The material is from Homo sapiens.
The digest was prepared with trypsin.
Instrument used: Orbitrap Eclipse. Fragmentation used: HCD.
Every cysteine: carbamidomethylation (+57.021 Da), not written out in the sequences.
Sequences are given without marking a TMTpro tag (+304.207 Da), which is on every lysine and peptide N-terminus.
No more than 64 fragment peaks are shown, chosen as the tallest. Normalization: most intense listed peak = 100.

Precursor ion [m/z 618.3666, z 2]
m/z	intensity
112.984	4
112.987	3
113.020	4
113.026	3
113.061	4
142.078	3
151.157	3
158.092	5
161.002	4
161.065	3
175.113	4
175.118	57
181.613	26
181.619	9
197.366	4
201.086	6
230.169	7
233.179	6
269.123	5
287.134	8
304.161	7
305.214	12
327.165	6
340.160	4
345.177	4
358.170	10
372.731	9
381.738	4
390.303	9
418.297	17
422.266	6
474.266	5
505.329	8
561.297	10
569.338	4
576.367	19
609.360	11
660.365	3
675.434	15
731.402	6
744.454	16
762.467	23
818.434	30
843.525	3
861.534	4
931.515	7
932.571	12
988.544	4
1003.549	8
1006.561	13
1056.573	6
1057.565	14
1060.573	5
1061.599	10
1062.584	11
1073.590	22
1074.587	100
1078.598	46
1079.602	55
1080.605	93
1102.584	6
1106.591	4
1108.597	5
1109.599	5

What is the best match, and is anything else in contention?
ISAVSVAER
Reliability: firm, 99%

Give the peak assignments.
- 158.092: y1-NH3
- 175.118: y1
- 287.134: y2-NH3
- 304.161: y2
- 305.214: cleaved tag
- 345.177: internal SAVS
- 358.170: y3-NH3
- 390.303: a1
- 418.297: b1
- 474.266: y4
- 505.329: b2
- 561.297: y5
- 576.367: b3
- 609.360: precursor-H2O 2+
- 660.365: y6
- 675.434: b4
- 731.402: y7
- 744.454: b5-H2O
- 762.467: b5
- 818.434: y8
- 843.525: b6-H2O
- 861.534: b6
- 932.571: b7

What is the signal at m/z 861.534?
What appears at m/z 861.534 is b6, namely the first 6 residues (ISAVSV), charge 1+.

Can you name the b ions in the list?
b1, b2, b3, b4, b5, b6 and b7.